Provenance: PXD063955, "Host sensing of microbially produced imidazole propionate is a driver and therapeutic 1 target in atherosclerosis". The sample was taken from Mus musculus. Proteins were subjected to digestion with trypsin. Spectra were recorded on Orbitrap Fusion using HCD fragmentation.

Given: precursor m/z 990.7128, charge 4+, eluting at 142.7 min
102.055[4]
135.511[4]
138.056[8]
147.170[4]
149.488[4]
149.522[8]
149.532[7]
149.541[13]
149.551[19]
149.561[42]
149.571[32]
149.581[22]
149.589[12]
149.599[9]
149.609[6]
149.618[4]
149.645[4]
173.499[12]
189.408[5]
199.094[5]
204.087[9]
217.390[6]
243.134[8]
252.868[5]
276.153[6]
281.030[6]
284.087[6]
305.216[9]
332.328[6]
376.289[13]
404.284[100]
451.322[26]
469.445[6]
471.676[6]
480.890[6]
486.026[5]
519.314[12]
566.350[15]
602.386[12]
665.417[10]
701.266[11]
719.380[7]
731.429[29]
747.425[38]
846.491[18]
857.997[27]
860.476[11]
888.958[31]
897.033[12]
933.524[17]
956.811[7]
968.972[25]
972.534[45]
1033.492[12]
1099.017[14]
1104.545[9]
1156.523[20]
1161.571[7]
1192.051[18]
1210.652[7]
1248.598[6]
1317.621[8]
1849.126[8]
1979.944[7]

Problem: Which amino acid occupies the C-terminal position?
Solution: Lysine, i.e. K.

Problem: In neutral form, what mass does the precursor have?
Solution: A neutral mass of 3958.822 Da follows from (m/z − 1.00728) × 4.

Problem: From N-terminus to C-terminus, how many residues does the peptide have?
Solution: Number of residues: 30.

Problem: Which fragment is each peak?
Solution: immonium E at 102.055, internal-LE at 243.134, intact tag at 305.216, a1 at 376.289, b1 at 404.284, y1 at 451.322, y2 at 566.350, b3 at 602.386, y3 at 665.417, internal-PTEEED at 701.266, y10^2 at 719.380, b4 at 731.429, b5 at 860.476, y13^2 at 888.958, y14^2 at 968.972, y15^2 at 1033.492, y16^2 at 1099.017, b7 at 1104.545, y17^2 at 1156.523, b8 at 1161.571, y18^2 at 1192.051, b9 at 1248.598, b10-18 at 1317.621

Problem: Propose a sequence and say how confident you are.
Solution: [TMTpro]-VPTEEEDGSSLEADMEC[Carbamidomethyl]PNQRPTESSDVDK[TMTpro]
Match confidence: high
Could also be: none found

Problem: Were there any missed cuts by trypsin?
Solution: The peptide contains none.